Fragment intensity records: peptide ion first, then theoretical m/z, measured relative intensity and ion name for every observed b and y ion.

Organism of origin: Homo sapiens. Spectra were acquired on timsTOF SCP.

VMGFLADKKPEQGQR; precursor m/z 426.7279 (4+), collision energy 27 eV
{360.20, 65} y3,
{485.78, 51} y8²⁺,
{488.26, 100} y4,
{578.81, 60} y10²⁺,
{617.30, 44} y5,
{619.33, 48} b6,
{714.35, 29} y6,
{737.39, 73} y13²⁺,
{842.45, 23} y7,
{970.54, 51} y8

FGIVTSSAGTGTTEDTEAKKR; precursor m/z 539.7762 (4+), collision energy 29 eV
{303.21, 24} y2,
{318.18, 47} b3,
{417.25, 40} b4,
{424.24, 28} y7²⁺,
{431.31, 56} y3,
{488.76, 27} y8²⁺,
{502.35, 16} y4,
{518.30, 31} b5,
{539.28, 100} y9²⁺,
{589.80, 42} y10²⁺,
{605.33, 17} b6,
{618.31, 40} y11²⁺,
{631.39, 31} y5,
{668.84, 82} y12²⁺,
{692.36, 31} b7,
{697.35, 30} y13²⁺,
{732.44, 44} y6,
{732.87, 59} y14²⁺,
{847.46, 59} y7,
{976.50, 21} y19²⁺,
{976.51, 28} y8,
{1077.55, 35} y9,
{1079.54, 20} b12,
{1178.60, 8} y10

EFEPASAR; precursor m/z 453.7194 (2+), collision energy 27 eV
{246.16, 6} y2,
{277.12, 43} b2,
{333.19, 23} y3,
{404.23, 82} y4,
{406.16, 23} b3,
{501.28, 100} y5,
{630.32, 26} y6,
{732.32, 21} b7

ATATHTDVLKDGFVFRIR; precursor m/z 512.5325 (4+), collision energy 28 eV
{244.13, 50} b3,
{345.18, 27} b4,
{447.77, 100} y7²⁺,
{482.24, 10} b5,
{505.28, 30} y8²⁺,
{569.33, 38} y9²⁺,
{583.28, 4} b6,
{625.87, 33} y10²⁺,
{675.41, 17} y11²⁺,
{690.44, 9} y5,
{698.31, 17} b7,
{732.92, 29} y12²⁺,
{797.38, 20} b8,
{837.51, 18} y6,
{894.53, 9} y7,
{1464.83, 4} y12

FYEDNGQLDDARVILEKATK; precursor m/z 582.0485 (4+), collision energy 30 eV
{248.16, 55} y2,
{311.14, 61} b2,
{319.20, 53} y3,
{345.21, 33} y6²⁺,
{440.18, 39} b3,
{447.29, 30} y4,
{555.21, 42} b4,
{564.86, 100} y10²⁺,
{576.34, 41} y5,
{622.37, 67} y11²⁺,
{669.25, 56} b5,
{679.89, 75} y12²⁺,
{689.42, 28} y6,
{712.81, 9} b12²⁺,
{726.27, 44} b6,
{736.43, 71} y13²⁺,
{800.46, 42} y14²⁺,
{854.33, 25} b7,
{1008.02, 19} y18²⁺

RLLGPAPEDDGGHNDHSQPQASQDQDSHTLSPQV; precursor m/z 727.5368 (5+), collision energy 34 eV
{246.14, 44} y2,
{343.20, 27} y3,
{417.75, 54} b8²⁺,
{430.23, 41} y4,
{440.30, 40} b4,
{608.39, 42} b6,
{658.32, 50} b13²⁺,
{715.34, 52} b14²⁺,
{834.48, 34} b8,
{841.39, 47} b16²⁺,
{948.93, 100} b18²⁺,
{949.51, 60} b9,
{1061.49, 39} b20²⁺,
{1064.54, 35} b10

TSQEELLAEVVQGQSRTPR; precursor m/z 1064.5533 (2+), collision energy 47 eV
{272.17, 100} y2,
{446.19, 54} b4,
{688.31, 38} b6,
{801.40, 74} b7,
{929.49, 84} y8,
{1100.55, 49} b10,
{1127.63, 16} y10

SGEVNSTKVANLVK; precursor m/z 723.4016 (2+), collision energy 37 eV
{246.18, 88} y2,
{274.10, 95} b3,
{359.27, 84} y3,
{373.17, 52} b4,
{473.31, 66} y4,
{487.21, 100} b5,
{544.35, 82} y5,
{643.41, 27} y6,
{675.29, 56} b7,
{771.51, 82} y7,
{872.56, 70} y8,
{902.46, 43} b9,
{959.59, 32} y9,
{973.49, 32} b10,
{1073.63, 49} y10,
{1087.54, 66} b11

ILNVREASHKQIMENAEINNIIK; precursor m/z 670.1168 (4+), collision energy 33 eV
{373.28, 59} y3,
{487.32, 40} y4,
{574.83, 100} b10²⁺,
{601.37, 64} y5,
{638.86, 34} b11²⁺,
{701.37, 47} y12²⁺,
{714.45, 36} y6,
{725.43, 47} b6,
{760.92, 45} b13²⁺,
{796.47, 23} b7,
{843.49, 60} y7,
{882.46, 63} b15²⁺,
{914.53, 65} y8,
{917.98, 37} b16²⁺,
{1288.66, 33} y11

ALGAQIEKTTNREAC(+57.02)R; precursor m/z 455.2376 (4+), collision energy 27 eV
{403.19, 57} y6²⁺,
{504.24, 39} y8²⁺,
{535.23, 92} y4,
{568.29, 100} y9²⁺,
{632.81, 72} y10²⁺,
{689.35, 96} y11²⁺,
{742.40, 12} b14²⁺,
{753.38, 48} y12²⁺,
{788.90, 83} y13²⁺,
{817.41, 71} y14²⁺